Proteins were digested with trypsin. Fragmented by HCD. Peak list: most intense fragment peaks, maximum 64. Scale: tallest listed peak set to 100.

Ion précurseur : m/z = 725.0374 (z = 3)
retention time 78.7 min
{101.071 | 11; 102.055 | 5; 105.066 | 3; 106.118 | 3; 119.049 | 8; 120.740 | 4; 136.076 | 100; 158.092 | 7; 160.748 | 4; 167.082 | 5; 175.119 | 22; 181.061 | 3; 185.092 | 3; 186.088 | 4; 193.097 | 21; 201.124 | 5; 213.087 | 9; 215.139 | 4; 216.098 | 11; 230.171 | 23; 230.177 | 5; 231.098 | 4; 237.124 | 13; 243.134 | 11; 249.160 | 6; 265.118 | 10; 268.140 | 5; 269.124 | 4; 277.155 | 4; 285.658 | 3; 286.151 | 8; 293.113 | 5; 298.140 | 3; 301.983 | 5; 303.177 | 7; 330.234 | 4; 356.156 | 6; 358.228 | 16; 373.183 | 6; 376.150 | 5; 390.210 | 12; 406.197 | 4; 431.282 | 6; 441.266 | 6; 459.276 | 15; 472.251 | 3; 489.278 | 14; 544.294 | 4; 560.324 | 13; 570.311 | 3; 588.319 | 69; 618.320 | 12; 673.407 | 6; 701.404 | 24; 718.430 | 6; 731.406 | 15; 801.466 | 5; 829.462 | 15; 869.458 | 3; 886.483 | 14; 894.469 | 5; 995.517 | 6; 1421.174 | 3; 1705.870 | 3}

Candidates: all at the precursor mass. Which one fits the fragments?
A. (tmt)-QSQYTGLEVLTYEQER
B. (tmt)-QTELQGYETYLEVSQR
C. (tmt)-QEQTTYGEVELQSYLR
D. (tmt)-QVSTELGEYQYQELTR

(tmt)-QTELQGYETYLEVSQR, labeled B.

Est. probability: 99%
Peaks accounted for: y_1 175.119, y_2 303.177, y_3 390.210, y_4 489.278, y_5 618.320, y_6 731.406, y_7 894.469, y_8 995.517, b_1 358.228, b_2 459.276, b_3 588.319, b_4 701.404, b_5 829.462, b_6 886.483, y_1-NH3 158.092, y_2-NH3 286.151, y_3-NH3 373.183, y_4-NH3 472.251, b_2-H2O 441.266, b_3-H2O 570.311, b_6-NH3 869.458, a_1 330.234, a_2 431.282, a_3 560.324, a_4 673.407, a_5 801.466, internal-QG 186.088, internal-TE-H2O 213.087, internal-EL-CO 215.139, internal-SQ 216.098, internal-TE 231.098, internal-TY-CO 237.124, internal-EL 243.134, internal-YL-CO 249.160, internal-TY 265.118, internal-YL 277.155, internal-YE 293.113, internal-YLE 406.197, imm(Q) 101.071, imm(E) 102.055, imm(Y) 136.076, tag ion 230.171